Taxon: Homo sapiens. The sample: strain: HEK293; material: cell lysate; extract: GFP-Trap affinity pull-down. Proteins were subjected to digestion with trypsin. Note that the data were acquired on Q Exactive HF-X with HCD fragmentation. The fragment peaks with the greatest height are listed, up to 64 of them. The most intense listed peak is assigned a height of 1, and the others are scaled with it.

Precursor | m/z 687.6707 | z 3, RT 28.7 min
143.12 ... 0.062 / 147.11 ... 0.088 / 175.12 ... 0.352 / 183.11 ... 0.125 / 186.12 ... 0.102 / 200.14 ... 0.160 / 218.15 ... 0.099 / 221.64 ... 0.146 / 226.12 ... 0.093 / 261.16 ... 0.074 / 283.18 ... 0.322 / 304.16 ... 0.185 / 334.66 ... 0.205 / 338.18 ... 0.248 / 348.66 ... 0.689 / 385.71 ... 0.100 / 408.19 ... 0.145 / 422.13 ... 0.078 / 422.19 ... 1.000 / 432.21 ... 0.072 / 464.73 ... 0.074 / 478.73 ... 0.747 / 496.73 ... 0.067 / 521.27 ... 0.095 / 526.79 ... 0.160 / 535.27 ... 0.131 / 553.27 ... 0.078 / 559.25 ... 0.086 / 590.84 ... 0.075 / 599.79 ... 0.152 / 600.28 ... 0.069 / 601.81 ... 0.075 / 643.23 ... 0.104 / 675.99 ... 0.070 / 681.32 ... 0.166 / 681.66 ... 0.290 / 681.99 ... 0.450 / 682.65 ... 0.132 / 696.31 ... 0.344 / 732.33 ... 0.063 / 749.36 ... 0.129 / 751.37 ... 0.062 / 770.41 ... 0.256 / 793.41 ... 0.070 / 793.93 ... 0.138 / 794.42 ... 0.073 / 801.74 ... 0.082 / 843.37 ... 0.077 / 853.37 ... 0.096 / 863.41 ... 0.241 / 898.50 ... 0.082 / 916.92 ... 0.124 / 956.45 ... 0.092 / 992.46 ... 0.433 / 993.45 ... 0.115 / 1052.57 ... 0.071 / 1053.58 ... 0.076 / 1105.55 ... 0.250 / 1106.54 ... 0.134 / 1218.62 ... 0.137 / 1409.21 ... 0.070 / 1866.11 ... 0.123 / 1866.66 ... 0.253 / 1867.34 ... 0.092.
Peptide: RADESHFLIENSTKEER
Reliability: 99%
Could also be: none
Formula: C86H137N27O32
Theoretical neutral mass: 2059.9923 Da
Matched intensity: 55%
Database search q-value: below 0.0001
Source protein: DNA topoisomerase 2-binding protein 1 (TOPBP1, Q92547)
Organism: Homo sapiens
Explained peaks:
- 175.12: y1
- 261.16: internal FL
- 304.16: y2
- 348.66: b6²⁺
- 422.19: b7²⁺
- 432.21: y7²⁺
- 478.73: b8²⁺
- 496.73: y8²⁺
- 535.27: b9²⁺
- 553.27: y9²⁺
- 559.25: b5
- 599.79: b10²⁺
- 681.66: parent-H2O³⁺
- 681.99: parent-NH3³⁺
- 696.31: b6
- 749.36: y6
- 843.37: b7
- 863.41: y7
- 956.45: b8
- 992.46: y8
- 1105.55: y9
- 1218.62: y10